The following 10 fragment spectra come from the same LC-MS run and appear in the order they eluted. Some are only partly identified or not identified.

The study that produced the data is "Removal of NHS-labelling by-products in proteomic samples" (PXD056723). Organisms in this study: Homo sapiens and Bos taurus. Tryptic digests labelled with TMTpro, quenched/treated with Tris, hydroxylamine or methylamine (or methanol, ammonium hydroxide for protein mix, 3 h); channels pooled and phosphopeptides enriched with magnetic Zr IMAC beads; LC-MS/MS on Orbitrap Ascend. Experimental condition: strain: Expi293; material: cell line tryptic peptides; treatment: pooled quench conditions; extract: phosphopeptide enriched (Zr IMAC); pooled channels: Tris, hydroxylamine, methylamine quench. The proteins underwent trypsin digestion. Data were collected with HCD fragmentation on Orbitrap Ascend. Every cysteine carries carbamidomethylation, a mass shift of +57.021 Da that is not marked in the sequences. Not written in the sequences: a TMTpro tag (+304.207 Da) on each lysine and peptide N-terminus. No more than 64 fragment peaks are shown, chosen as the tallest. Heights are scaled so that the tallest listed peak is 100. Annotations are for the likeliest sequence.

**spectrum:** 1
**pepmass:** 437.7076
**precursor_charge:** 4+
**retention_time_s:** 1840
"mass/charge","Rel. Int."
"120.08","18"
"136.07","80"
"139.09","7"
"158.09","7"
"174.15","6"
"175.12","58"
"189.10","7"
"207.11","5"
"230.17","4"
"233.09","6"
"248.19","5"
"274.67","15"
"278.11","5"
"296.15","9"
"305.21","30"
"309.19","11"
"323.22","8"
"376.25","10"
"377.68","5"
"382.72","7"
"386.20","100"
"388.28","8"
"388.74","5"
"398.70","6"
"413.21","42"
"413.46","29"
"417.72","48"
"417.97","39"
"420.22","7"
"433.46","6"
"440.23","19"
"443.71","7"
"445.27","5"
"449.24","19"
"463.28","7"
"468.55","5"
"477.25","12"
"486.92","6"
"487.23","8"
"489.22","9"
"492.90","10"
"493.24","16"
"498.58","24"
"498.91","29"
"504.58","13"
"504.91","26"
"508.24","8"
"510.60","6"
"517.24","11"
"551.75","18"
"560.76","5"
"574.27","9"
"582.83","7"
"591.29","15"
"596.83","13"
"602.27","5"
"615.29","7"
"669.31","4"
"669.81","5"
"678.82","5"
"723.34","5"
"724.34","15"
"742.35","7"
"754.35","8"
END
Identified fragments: y1 = 175.12 | y5++ = 386.20 | y6++ = 443.71 | y7++ = 517.24 | b2++ = 274.67 | b5++ = 489.22 | y1-NH3 = 158.09 | y3-NH3 = 477.25 | y4-NH3 = 591.29 | y4-NH3++ = 296.15 | y5-NH3 = 754.35 | y5-NH3++ = 377.68 | y7-H2O++ = 508.24 | y8-H3PO4++ = 551.75 | b3-H3PO4++ = 309.19 | b4-H3PO4++ = 382.72 | b5-H3PO4++ = 440.23 | p-H3PO4++++ = 413.21 | p-NH3++++ = 433.46 | int YN = 278.11 | F immonium = 120.08 | Y immonium = 136.07 | tag ion = 305.21 | p-H3PO4++++ isotope = 413.46
Proposed sequence: SRS[+79.9663]FDYNYRR, probability 95%
Modified residues: phosphorylation on S3; Bonds covered: 5 of 9

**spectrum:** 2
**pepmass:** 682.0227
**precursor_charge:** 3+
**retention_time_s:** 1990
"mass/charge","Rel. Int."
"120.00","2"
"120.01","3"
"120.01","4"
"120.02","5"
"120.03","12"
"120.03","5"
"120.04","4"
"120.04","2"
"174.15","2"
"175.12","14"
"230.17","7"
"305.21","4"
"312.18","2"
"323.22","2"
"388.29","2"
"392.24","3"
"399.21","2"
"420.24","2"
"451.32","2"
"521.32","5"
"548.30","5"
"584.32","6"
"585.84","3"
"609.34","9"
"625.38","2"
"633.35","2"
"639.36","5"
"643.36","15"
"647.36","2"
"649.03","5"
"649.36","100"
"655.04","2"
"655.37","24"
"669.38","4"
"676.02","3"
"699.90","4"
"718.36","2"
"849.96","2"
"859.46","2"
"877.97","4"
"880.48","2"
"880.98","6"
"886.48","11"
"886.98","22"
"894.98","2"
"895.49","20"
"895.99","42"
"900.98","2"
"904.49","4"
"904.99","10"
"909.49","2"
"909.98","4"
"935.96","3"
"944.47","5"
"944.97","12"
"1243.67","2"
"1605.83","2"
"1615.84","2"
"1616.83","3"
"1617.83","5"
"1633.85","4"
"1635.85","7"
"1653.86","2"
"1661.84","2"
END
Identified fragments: y1 = 175.12 | y2 = 312.18 | y3 = 399.21 | y5 = 609.34 | y6++ = 521.32 | y7++ = 585.84 | y9++ = 699.90 | b1 = 392.24 | b7++ = 718.36 | b3-H3PO4 = 548.30 | b4-H3PO4 = 647.36 | b7-H3PO4++ = 669.38 | b11-H3PO4++ = 886.48 | p-H3PO4+++ = 649.36 | p-H2O+++ = 676.02 | tag ion = 305.21 | b11-H3PO4++ isotope = 886.98
Proposed sequence: SSS[+79.9663]VEEKPLSHR, probability 60%; alternatively SS[+79.9663]SVEEKPLSHR, probability 35%
Positional isomers that this scan does not fully resolve.
Protein: Serine/threonine-protein phosphatase 2A regulatory subunit B'' subunit alpha (PPP2R3A, Q06190)

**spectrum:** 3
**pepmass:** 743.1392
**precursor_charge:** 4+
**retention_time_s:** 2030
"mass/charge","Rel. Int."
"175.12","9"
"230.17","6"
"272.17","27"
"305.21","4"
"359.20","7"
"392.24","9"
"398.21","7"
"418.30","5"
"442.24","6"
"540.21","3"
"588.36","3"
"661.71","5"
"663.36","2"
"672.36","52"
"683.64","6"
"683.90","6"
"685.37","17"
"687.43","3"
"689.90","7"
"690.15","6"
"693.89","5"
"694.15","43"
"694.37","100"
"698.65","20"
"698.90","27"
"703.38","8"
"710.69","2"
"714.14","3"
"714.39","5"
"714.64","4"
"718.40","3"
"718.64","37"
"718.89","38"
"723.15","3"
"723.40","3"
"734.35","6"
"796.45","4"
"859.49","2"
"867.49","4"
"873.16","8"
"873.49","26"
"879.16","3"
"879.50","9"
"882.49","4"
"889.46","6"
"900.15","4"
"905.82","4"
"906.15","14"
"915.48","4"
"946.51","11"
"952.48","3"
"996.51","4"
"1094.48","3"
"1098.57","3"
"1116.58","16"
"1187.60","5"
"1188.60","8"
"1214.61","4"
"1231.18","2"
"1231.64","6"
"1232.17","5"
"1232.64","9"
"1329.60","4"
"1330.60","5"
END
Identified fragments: y1 = 175.12 | y3 = 359.20 | b1 = 418.30 | b5 = 889.46 | b9++ = 796.45 | p-H3PO4++++ = 718.64 | tag ion = 305.21 | p-H3PO4++++ isotope = 718.89
Proposed sequence: IQNNDNVGKPKS[+79.9663]RS[+79.9663]PSR, probability 85%
Modified residues: phosphorylation on S12 and phosphorylation on S14; Bonds covered: 5 of 16; Protein: Serine/arginine-rich splicing factor 4 (SRSF4, Q08170)

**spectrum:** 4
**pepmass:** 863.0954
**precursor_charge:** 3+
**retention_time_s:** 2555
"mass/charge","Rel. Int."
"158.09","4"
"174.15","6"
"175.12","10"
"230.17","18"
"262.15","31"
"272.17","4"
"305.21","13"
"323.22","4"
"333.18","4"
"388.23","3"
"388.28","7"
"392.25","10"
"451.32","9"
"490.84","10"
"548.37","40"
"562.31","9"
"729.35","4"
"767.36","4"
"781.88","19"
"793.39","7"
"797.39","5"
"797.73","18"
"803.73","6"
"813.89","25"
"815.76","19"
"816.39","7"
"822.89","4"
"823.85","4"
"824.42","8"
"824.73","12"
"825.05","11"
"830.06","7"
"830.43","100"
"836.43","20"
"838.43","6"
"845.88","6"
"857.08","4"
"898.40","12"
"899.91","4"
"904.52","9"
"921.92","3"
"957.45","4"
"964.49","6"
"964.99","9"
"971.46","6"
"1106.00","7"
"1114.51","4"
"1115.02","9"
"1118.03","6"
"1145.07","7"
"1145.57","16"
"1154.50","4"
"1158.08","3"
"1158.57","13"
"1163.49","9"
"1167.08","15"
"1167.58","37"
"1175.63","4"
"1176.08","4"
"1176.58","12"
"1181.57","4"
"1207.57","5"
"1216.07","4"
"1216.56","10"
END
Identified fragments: y1 = 451.32 | y2 = 548.37 | y5 = 904.52 | y8 = 1175.63 | y15++ = 964.49 | b1 = 392.25 | b3-H3PO4 = 562.31 | b13-H3PO4++ = 793.39 | b15-H3PO4++ = 921.92 | b16-H3PO4++ = 971.46 | p-H3PO4+++ = 830.43 | p-H2O+++ = 857.08 | tag ion = 305.21 | y15++ isotope = 964.99
Proposed sequence: STS[+79.9663]GPRPGCQPSSPCVPK, probability 60%; alternatively ST[+79.9663]SGPRPGCQPSSPCVPK, probability 15%; alternatively S[+79.9663]TSGPRPGCQPSSPCVPK, probability 5%
Positional isomers that this scan does not fully resolve.
Protein: TRAF-type zinc finger domain-containing protein 1 (TRAFD1, O14545)

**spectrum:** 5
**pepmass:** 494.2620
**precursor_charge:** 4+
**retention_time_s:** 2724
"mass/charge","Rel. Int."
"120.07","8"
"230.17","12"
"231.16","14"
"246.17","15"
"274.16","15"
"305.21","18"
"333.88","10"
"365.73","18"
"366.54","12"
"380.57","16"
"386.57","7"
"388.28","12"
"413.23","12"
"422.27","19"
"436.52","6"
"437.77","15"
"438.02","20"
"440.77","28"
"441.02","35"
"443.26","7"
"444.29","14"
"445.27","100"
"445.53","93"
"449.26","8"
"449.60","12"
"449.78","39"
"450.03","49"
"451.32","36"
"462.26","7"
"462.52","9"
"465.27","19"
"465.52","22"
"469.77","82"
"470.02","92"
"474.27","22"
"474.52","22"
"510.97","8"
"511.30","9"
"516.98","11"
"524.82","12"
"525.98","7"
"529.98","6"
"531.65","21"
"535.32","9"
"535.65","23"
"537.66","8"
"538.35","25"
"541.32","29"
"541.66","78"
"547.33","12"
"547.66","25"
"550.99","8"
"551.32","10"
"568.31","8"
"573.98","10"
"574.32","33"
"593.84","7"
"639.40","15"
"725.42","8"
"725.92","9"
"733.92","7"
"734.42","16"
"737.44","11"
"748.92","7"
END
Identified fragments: y1 = 451.32 | y2 = 538.35 | y3 = 639.40 | b1++ = 231.16 | b6+++ = 366.54 | y7-H3PO4++ = 524.82 | b4-H3PO4++ = 365.73 | b5-H3PO4++ = 422.27 | p-H3PO4++++ = 469.77 | tag ion = 305.21 | p-H3PO4++++ isotope = 470.02
Proposed sequence: RLSS[+79.9663]LRAS[+79.9663]TSK, probability 80%; alternatively RLS[+79.9663]SLRAS[+79.9663]TSK, probability 15%
Positional isomers that this scan does not fully resolve.

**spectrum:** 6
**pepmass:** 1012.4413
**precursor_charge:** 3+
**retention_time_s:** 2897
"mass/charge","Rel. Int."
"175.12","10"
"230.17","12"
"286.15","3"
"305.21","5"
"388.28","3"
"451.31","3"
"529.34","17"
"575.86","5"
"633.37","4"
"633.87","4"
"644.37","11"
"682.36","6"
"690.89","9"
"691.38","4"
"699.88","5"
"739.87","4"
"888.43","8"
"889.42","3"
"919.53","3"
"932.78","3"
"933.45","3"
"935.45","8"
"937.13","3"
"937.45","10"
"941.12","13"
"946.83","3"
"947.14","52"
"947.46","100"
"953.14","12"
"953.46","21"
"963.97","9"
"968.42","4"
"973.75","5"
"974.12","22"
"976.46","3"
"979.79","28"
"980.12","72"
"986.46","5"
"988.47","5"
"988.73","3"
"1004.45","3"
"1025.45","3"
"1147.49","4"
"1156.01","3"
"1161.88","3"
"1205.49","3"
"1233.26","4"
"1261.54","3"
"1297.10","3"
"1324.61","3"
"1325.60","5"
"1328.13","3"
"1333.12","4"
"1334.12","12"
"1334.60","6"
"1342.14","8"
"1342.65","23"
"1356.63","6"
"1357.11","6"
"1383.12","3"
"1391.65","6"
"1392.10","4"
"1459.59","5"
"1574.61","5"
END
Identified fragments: y1 = 175.12 | y4 = 529.34 | y5 = 644.37 | y7 = 888.43 | y10 = 1261.54 | b6++ = 682.36 | b7++ = 739.87 | y2-NH3 = 286.15 | y12-H3PO4 = 1459.59 | b5-H3PO4++ = 575.86 | b6-H3PO4++ = 633.37 | b7-H3PO4++ = 690.89 | b12-H3PO4++ = 1025.45 | b14-H3PO4++ = 1147.49 | tag ion = 305.21
Proposed sequence: RKTSS[+79.9663]DDES[+79.9663]EEDEDDLLQR, probability 45%; alternatively RKTS[+79.9663]SDDES[+79.9663]EEDEDDLLQR, probability 30%; alternatively RKT[+79.9663]SSDDES[+79.9663]EEDEDDLLQR, probability 15%
Positional isomers that this scan does not fully resolve.
Protein: U3 small nucleolar RNA-associated protein 18 homolog (UTP18, Q9Y5J1)

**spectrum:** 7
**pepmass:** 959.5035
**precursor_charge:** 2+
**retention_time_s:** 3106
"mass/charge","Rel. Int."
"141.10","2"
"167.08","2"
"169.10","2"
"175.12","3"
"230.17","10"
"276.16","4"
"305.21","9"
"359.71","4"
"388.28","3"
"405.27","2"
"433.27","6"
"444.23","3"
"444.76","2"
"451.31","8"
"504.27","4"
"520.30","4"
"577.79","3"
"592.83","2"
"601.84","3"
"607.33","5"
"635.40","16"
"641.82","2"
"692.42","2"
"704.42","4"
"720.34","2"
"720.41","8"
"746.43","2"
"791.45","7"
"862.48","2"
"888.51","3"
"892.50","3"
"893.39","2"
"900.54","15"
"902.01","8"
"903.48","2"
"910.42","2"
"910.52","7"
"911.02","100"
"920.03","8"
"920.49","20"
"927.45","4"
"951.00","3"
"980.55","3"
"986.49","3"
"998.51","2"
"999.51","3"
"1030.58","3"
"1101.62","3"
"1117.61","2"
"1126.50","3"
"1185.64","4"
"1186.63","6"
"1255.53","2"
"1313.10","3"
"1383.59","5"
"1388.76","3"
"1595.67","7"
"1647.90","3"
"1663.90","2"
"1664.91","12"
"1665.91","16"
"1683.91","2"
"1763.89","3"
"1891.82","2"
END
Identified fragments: y1 = 451.31 | y3 = 635.40 | y6 = 998.51 | b1 = 433.27 | b2 = 520.30 | b3 = 607.33 | b4 = 720.41 | b5 = 791.45 | b6 = 920.49 | y4-H3PO4 = 704.42 | y6-H3PO4 = 900.54 | b9-H3PO4 = 1185.64 | a1 = 405.27 | a4 = 692.42 | a6 = 892.50 | p-H3PO4++ = 910.52 | p-NH3++ = 951.00 | tag ion = 305.21
Proposed sequence: QSSLAEPVS[+79.9663]PSK, probability 99%
Modified residues: phosphorylation on S9; Bonds covered: 8 of 11

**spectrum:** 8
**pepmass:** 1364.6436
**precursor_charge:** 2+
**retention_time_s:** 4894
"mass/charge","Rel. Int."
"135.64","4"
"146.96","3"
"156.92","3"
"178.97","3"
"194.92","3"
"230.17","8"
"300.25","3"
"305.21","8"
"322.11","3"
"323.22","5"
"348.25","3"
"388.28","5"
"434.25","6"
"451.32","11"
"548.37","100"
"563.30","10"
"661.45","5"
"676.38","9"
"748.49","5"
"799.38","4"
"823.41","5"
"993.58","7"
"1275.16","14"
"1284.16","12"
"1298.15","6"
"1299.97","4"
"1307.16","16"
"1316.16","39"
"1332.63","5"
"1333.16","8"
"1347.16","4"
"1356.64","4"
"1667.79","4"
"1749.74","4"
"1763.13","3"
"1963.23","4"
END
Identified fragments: y1 = 451.32 | y2 = 548.37 | y3 = 661.45 | y4 = 748.49 | y7 = 993.58 | b1 = 434.25 | b2 = 563.30 | b3 = 676.38 | b4 = 823.41 | tag ion = 305.21
Proposed sequence: EELM[+15.9949]SS[+79.9663]DLEETAGSTSIPK, probability 50%; alternatively EELM[+15.9949]S[+79.9663]SDLEETAGSTSIPK, probability 30%; alternatively EELM[+15.9949]SSDLEET[+79.9663]AGSTSIPK, probability 15%
Positional isomers that this scan does not fully resolve.
Protein: Nucleolar protein 56 (NOP56, O00567)

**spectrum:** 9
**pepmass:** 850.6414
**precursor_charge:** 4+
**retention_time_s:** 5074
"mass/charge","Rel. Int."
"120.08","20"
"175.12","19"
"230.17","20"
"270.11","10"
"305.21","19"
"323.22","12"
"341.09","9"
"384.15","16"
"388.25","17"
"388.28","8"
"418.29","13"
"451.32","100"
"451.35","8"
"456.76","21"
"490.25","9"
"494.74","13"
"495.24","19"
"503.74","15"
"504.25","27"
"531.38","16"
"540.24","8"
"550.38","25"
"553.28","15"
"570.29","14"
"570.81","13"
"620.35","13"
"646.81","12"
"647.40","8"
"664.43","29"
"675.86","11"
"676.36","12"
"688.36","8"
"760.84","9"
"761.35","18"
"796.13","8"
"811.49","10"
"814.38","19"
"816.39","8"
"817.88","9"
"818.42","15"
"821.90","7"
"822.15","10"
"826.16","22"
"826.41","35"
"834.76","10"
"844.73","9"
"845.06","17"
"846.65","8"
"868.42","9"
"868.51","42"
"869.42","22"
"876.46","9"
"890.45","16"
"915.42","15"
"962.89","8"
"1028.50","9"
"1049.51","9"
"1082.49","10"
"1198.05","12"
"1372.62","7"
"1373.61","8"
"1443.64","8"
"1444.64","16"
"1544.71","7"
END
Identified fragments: y1 = 175.12 | y5 = 570.29 | b1 = 418.29 | b2 = 531.38 | b5++ = 456.76 | b7++ = 570.81 | tag ion = 305.21
Proposed sequence: LLHEDLDES[+79.9663]DDDMDEKLQPSPNR, probability 90%
Modified residues: phosphorylation on S9; Bonds covered: 6 of 22; Protein: Arf-GAP with SH3 domain, ANK repeat and PH domain-containing protein 2 (ASAP2, O43150)

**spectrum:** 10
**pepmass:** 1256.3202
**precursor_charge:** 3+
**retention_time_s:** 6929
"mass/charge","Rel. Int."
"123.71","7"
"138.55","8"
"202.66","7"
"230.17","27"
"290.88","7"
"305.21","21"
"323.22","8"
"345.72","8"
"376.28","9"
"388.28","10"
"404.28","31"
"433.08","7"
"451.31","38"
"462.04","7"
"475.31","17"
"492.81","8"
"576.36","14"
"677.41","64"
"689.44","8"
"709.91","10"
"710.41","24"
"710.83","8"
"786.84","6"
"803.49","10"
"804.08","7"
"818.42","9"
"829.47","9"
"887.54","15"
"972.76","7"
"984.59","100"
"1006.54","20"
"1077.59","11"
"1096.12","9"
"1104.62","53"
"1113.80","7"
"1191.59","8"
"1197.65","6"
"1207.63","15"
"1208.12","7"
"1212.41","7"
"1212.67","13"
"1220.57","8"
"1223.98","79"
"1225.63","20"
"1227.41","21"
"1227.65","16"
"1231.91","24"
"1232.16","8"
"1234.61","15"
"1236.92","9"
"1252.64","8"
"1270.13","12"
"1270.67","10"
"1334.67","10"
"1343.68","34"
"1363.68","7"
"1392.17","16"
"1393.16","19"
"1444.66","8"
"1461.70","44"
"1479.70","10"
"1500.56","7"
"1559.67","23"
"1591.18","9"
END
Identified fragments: y1 = 451.31 | y3 = 677.41 | y5 = 887.54 | y6 = 984.59 | y6++ = 492.81 | y14++ = 1104.62 | b1 = 404.28 | b2 = 475.31 | b3 = 576.36 | b4 = 689.44 | b5 = 803.49 | b10 = 1444.66 | b11 = 1559.67 | b19++ = 1392.17 | y14-NH3++ = 1096.12 | b11-H3PO4 = 1461.70 | a1 = 376.28 | int PPTYKD = 1006.54 | tag ion = 305.21
Proposed sequence: VATLNS[+79.9663]EEESDPPTYKDAFPPLPEK, probability 80%; alternatively VATLNSEEES[+79.9663]DPPTYKDAFPPLPEK, probability 5%
Positional isomers that this scan does not fully resolve.
Protein: Vigilin (HDLBP, Q00341)